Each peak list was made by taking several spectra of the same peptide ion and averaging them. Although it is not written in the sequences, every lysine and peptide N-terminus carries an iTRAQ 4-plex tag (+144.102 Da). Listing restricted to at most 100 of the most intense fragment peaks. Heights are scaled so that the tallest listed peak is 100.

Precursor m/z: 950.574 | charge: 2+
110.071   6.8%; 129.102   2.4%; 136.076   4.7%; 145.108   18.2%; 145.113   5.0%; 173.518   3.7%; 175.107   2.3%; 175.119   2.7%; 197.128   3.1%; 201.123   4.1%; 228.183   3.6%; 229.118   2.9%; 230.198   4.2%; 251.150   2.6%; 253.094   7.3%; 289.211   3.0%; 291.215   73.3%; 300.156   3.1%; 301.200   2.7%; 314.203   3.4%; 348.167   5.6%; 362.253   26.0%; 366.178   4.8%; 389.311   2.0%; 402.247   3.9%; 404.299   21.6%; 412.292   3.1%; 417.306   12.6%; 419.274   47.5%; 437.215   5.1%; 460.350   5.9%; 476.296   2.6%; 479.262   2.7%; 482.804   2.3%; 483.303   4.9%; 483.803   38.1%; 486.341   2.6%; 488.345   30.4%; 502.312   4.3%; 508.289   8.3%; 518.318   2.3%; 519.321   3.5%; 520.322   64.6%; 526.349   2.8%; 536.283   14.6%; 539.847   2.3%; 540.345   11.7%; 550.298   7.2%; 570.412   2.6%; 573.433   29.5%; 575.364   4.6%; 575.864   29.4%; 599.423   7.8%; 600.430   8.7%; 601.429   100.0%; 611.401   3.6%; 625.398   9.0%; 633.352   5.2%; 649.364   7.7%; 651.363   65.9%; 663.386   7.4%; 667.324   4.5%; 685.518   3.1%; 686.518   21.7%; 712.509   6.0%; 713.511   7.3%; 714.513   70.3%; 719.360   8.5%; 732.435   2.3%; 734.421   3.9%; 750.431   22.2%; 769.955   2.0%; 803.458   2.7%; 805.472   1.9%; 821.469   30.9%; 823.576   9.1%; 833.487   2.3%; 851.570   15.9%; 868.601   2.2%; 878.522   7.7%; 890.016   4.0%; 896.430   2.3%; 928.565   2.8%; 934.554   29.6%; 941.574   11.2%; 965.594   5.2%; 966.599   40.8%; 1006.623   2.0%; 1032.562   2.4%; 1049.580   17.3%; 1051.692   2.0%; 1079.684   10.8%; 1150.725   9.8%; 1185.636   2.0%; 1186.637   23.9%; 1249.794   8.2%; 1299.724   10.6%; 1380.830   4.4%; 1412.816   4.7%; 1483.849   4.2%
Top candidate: KALIHDIAVMTGAK (prob. 99%)
Modified residues: only the fixed ones
Formula: C77[13C]9H150N21[15N]3O21S
Theoretical neutral mass: 1899.1341 Da
Share of listed intensity explained: 78%
Bond coverage: 13 of 13
Residues the ladder does not order: none
Fragment ions: {"b3": 601.43, "y1": 291.22, "b4": 714.51, "y5": 651.36, "y4": 520.32, "y3": 419.27, "b6": 966.60, "y7": 821.47, "b2": 488.35, "y8": 934.55, "a3": 573.43, "b8++": 575.86, "y2": 362.25, "y10": 1186.64, "y6": 750.43, "a4": 686.52, "intact tag": 145.11, "y9": 1049.58, "b5": 851.57, "b1": 417.31, "b7++": 540.35, "prec-H2O++": 941.57, "b7": 1079.68, "y11": 1299.72, "b8": 1150.73, "a5": 823.58, "b9++": 625.40, "b9": 1249.79, "internal HD": 253.09, "Imm-H": 110.07, "a2": 460.35, "y5-H2O": 633.35, "internal HDIA": 437.22, "internal IHD": 366.18, "y12": 1412.82, "b10": 1380.83, "y4-H2O": 502.31, "y13": 1483.85, "internal DI-CO": 201.12, "y3-NH3": 402.25, "internal DIA": 300.16, "internal DI": 229.12, "y7-H2O": 803.46, "internal LIHD": 479.26, "internal IH": 251.15, "y9-NH3": 1032.56, "a7": 1051.69, "b12++": 769.96, "a1": 389.31, "b13++": 805.47}

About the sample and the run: Species sampled: Plasmodium falciparum. Precursor fragmentation: HCD.